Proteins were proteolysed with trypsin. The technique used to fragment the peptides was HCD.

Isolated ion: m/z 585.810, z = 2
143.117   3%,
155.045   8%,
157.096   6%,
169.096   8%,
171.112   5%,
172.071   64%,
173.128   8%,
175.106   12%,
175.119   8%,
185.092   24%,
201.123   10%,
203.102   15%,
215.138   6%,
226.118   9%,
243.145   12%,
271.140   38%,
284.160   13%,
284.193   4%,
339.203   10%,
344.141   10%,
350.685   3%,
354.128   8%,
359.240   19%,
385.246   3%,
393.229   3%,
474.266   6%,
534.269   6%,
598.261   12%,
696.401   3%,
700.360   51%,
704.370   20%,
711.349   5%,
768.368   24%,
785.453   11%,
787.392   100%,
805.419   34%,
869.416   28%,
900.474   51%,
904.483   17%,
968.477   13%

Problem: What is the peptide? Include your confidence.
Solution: GNVISPEDIAR [confident]

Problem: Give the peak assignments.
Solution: y7 = 787.39; b2 = 172.07; y6 = 700.36; y8 = 900.47; b3 = 271.14; int SP = 185.09; y3 = 359.24; a3 = 243.15; int IS = 201.12; b2-NH3 = 155.05; int IS-CO = 173.13; y1 = 175.12; y4 = 474.27; int SP-CO = 157.10; y6^2 = 350.69

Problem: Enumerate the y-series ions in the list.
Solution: y1, y3, y4, y6, y7 and y8.

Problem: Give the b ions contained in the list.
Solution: b2 and b3.

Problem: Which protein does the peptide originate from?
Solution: Leucine--tRNA ligase (leuS, Q6MQU3, Bdellovibrio bacteriovorus), residues 575 to 585.